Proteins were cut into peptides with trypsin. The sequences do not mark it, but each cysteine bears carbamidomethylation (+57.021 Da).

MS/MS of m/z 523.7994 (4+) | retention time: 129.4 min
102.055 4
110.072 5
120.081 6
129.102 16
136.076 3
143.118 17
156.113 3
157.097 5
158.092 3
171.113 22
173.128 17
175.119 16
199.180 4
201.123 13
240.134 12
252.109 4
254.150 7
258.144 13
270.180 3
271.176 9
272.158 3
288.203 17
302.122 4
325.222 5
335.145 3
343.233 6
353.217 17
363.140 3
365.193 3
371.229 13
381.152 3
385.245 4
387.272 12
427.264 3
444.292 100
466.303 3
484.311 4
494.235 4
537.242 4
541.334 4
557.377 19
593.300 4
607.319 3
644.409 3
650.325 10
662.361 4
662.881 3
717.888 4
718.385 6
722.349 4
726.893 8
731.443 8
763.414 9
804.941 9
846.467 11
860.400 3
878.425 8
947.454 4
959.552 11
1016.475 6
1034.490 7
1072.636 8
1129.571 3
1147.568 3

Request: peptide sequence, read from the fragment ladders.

Precursor m/z 523.7994 at 4+ works out to 2091.168 Da neutral mass.

y ions read from the C-terminal end; the starting point is water plus a proton (19.018):
y1 175.119: +156.101 = R
y2 288.203: +113.084 = L/I
y3 387.272: +99.069 = V
y4 444.292: +57.020 = G
y5 557.377: +113.085 = L/I
y6 644.409: +87.032 = S
y7 731.443: +87.034 = S
y8 846.467: +115.024 = D
y9 959.552: +113.085 = L/I
y10 1072.636: +113.084 = L/I
From the last y ion to the intact peptide (MH+): 1019.54 = unidentified residues

The b series is read from the N-terminus and starts from a proton (1.007):
b2 171.113: +170.106 = a gap, perhaps A + V, or G + L/I
b3 258.144: +87.031 = S
b4 371.229: +113.085 = L/I
b5 484.311: +113.082 = L/I
b6 541.334: +57.023 = G

Across the two ladders, b 541.334 to the complement of y 1072.636: 479.21 = unidentified residues

Reading, N- to C-terminus: (170.106 Da)SLLG(479.21 Da)LLDSSLGVLR (unresolved stretches are given as masses). L stands for leucine or isoleucine, which have the same mass.

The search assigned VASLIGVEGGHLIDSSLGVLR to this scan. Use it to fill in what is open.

VA weighs 170.106, for the gap of 170.106.
VEGGH weighs 479.213, for the gap of 479.21.
The peptide's calculated mass is 2091.169 Da.

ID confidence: secure, 99%
Peak assignments: Imm-E at 102.06, Imm-H at 110.07, internal GV-28 at 129.10, a2 at 143.12, internal GV at 157.10, y1-17 at 158.09, b2 at 171.11, internal SL-28 at 173.13, y1 at 175.12, internal SL at 201.12, b3-18 at 240.13, internal GGH at 252.11, internal ASL-18 at 254.15, b3 at 258.14, internal IGV at 270.18, y2-17 at 271.18, internal ASL at 272.16, y2 at 288.20, a4 at 343.23, b4-18 at 353.22, internal GGHL at 365.19, b4 at 371.23, internal EGGH at 381.15, internal ASLI at 385.25, y3 at 387.27, y4-17 at 427.26, y4 at 444.29, b5-18 at 466.30, b5 at 484.31, b6 at 541.33, y5 at 557.38, y6 at 644.41, y14-18^2+ at 717.89, y14-17^2+ at 718.39, y14^2+ at 726.89, y7 at 731.44, y16^2+ at 804.94, y8 at 846.47, y9 at 959.55, y10 at 1072.64